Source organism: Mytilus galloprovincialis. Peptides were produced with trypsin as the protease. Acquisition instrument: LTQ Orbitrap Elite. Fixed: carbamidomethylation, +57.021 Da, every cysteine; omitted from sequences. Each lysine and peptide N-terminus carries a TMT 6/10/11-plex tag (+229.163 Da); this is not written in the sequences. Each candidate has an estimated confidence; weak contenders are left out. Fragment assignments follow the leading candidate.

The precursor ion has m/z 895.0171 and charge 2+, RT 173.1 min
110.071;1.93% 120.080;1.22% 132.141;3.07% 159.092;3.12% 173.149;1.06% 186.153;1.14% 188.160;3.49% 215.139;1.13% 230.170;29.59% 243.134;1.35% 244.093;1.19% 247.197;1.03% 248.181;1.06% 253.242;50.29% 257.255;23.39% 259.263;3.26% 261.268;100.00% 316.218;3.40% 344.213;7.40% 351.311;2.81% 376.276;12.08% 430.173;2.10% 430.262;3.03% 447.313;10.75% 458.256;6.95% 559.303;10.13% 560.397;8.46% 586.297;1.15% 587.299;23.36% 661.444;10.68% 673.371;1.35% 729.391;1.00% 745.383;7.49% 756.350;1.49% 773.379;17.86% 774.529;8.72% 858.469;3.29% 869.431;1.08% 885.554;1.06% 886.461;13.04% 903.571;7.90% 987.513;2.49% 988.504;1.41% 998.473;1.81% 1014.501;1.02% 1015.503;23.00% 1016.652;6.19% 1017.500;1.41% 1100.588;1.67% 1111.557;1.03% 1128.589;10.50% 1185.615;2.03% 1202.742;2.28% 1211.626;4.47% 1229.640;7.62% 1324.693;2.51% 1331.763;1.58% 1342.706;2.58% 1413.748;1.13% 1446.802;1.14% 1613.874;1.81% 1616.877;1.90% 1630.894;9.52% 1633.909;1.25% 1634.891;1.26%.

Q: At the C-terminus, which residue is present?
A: That is lysine (K).

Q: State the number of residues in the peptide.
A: The peptide has 11 residues.

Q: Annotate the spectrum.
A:
376.276 y1
447.313 y2
560.397 y3
661.444 y4
774.529 y5
903.571 y6
1016.652 y7
1202.742 y8
344.213 b1
458.256 b2
587.299 b3
773.379 b4
886.461 b5
1015.503 b6
1128.589 b7
1229.640 b8
1413.748 b10
885.554 y6-H2O
756.350 b4-NH3
869.431 b5-NH3
998.473 b6-NH3
1111.557 b7-NH3
1211.626 b8-H2O
316.218 a1
430.262 a2
559.303 a3
745.383 a4
858.469 a5
987.513 a6
1100.588 a7
215.139 internal-LT
243.134 internal-LE
244.093 internal-NE
430.173 internal-NEW
159.092 immonium W
230.170 tag ion

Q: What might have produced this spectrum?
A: NNEWLELTLAK (confidence 99%)